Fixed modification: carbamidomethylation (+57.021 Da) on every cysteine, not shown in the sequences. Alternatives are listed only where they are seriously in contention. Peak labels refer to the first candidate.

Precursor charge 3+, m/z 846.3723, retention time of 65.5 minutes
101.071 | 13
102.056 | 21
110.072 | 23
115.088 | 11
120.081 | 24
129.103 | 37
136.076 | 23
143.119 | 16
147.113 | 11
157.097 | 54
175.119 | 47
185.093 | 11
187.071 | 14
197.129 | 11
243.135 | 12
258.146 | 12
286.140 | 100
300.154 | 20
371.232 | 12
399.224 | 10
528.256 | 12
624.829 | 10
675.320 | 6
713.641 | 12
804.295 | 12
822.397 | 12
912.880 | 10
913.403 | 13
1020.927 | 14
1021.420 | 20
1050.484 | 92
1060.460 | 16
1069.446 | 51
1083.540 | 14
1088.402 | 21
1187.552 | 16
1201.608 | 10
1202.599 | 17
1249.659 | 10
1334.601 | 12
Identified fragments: imm(E) (102.056), imm(H) (110.072), imm(F) (120.081), a2 (129.103), b2 (157.097), y1 (175.119), internal-PS (185.093), internal-GE (187.071), internal-EL (243.135), a3 (258.146), b3 (286.140), internal-GEL (300.154), a4 (371.232), b4 (399.224), y4 (528.256), y5 (675.320), y6 (822.397), y14²⁺ (912.880), y16²⁺ (1020.927), y16²⁺+i (1021.420), y8 (1050.484), y17-H2O²⁺ (1060.460), y17²⁺ (1069.446), y9 (1187.552), y10 (1334.601)
Peptide call: VGELPSETCNDFHPMFFTHDR isolated at M+1
Certainty: 90%
Formula: C111H158N30O35S2
Species: Homo sapiens
Stretches of unproven order: V1-G2, S6-E7, T8-D11, P14-M15, T18-D20

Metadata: The specimen is from Homo sapiens. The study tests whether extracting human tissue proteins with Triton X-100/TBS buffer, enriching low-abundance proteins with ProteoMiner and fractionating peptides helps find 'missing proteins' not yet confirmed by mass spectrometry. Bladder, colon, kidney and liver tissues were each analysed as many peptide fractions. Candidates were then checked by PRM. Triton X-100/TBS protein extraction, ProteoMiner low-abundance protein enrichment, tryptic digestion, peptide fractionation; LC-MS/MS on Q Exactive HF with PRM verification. Recorded for this sample: material: liver tissue; method: LC-MS/MS, Q Exactive HF. The digesting enzyme was trypsin. Frag. method: HCD.